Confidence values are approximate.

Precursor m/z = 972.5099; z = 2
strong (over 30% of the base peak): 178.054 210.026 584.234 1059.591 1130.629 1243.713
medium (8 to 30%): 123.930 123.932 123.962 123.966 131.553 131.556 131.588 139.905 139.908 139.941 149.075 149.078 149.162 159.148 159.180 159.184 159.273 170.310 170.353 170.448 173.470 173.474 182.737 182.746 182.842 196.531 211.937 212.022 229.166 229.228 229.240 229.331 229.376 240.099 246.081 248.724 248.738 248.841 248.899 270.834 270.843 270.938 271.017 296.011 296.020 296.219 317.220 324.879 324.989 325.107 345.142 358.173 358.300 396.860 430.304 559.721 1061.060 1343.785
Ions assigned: b2-18 at 240.099, y3 at 317.220, int(TNE) at 345.142, y4 at 430.304, b5-18 at 584.234, y10 at 1059.591, y11 at 1130.629, y12 at 1243.713
Top hit: EQTNEVIAGEIC(cam)AVIGLK
ID confidence: 0.90
Modified residues: carbamidomethylation on C12 | Chemical formula: C83H142N22O29S | Theoretical neutral mass: 1943.0034 Da | Error: +1.0 ppm | Matched intensity: 22% | Backbone bonds with an ion: 5 of 17 | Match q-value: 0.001 | Protein match: Elongation factor G (fusA, Q1Q141) | Taxon: Kuenenia stuttgartiensis | Stretches of unproven order: E1-V6, G9-V14, G16-K18

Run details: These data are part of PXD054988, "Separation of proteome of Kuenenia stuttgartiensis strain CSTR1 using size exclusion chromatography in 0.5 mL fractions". Sample source (organism): Candidatus Kuenenia stuttgartensis. Conditions of this sample: run type: fraction series; strain: CSTR1; material: cell extract; extract: size exclusion fraction F18 (0.5 mL); fraction: F18. Proteins were proteolysed with trypsin. The mass spectrometer used was Orbitrap Fusion, with HCD as the fragmentation method.